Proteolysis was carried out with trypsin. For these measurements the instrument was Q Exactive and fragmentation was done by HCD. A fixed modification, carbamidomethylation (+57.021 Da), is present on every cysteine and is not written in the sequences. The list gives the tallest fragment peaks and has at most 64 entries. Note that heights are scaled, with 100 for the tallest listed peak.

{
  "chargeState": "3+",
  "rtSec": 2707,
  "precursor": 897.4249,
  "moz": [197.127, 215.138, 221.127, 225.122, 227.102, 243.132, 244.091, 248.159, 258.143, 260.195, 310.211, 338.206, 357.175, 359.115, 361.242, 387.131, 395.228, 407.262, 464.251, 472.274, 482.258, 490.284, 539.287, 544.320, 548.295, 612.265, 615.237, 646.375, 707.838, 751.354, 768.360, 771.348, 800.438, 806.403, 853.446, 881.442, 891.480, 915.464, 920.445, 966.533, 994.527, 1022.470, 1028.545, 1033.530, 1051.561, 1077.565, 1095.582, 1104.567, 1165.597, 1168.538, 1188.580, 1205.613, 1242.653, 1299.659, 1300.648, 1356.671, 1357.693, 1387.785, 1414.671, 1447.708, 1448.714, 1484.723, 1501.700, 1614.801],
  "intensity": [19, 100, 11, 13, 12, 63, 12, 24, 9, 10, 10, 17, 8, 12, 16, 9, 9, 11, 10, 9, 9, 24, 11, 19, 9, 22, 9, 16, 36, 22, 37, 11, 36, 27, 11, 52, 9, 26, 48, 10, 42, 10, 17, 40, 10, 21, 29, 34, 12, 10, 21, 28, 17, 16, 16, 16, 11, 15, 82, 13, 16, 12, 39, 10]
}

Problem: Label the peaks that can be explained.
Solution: {"y2": 260.195, "y3": 407.262, "y4": 544.320, "y7": 800.438, "y8": 915.464, "y9": 1028.545, "y10": 1188.580, "y12": 1414.671, "y12^2": 707.838, "y13": 1501.700, "y13^2": 751.354, "y18^2": 1022.470, "b2": 243.132, "b2-18": 225.122, "b3-18": 338.206, "b4-18": 395.228, "b5-18": 482.258, "a2": 215.138, "int(PE)": 227.102, "int(NE)": 244.091, "int(LGS)": 258.143, "int(NEL)": 357.175, "int(DNE)": 359.115, "int(PEC)": 387.131, "int(PECLD)": 615.237}

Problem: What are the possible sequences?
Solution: ELLGSFADNELSPECLDGAQHFLK (confidence 0.99)

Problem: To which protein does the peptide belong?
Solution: Protein arginine N-methyltransferase 5 (PRMT5, O14744), residues 435 to 458.